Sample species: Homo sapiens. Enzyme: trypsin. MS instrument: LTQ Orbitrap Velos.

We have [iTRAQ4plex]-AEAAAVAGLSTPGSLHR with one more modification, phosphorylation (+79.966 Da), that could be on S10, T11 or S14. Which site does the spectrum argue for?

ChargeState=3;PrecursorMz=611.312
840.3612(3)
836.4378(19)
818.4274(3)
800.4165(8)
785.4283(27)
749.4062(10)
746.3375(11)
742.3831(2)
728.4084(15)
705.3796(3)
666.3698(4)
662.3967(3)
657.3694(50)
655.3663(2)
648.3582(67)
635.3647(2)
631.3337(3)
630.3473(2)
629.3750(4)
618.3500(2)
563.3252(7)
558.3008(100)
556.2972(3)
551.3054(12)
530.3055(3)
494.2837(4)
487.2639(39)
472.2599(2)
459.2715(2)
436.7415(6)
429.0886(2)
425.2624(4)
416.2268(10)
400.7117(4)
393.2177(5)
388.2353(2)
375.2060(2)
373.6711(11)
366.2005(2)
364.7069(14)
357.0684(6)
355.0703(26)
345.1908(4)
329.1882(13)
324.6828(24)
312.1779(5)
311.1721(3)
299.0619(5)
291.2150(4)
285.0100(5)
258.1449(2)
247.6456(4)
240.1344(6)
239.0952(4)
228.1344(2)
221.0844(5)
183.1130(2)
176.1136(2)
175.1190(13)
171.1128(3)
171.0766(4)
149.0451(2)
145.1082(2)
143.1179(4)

Evidence: y6++ at 373.6711 and y6 at 746.3375. Fits S14. Does not fit T11. S14 fits y6++ at 373.6711 and y6 at 746.3375; the alternative, S10, fails to. S14 carries the modification: [iTRAQ4plex]-AEAAAVAGLSTPGS[Phospho]LHR.

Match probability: 99%
Peaks accounted for:
mz,ion
558.3008,b5
648.3582,y6-H3PO4
657.3694,b6
487.2639,b4
785.4283,b8
324.6828,y6-H3PO4++
836.4378,y8-H3PO4
728.4084,b7
329.1882,int. AGLS
175.1190,y1
551.3054,y5-H3PO4
746.3375,y6
373.6711,y6++
749.4062,y7-H3PO4
416.2268,b3
240.1344,int. GLS-H2O
312.1779,y2
143.1179,int. AV-CO
494.2837,y4-H3PO4
629.3750,a6
425.2624,y3
247.6456,y4-H3PO4++
345.1908,b2
530.3055,a5
171.1128,int. AV
258.1449,int. GLS
375.2060,y7-H3PO4++
459.2715,a4
145.1082,whole tag
228.1344,int. VAG
388.2353,a3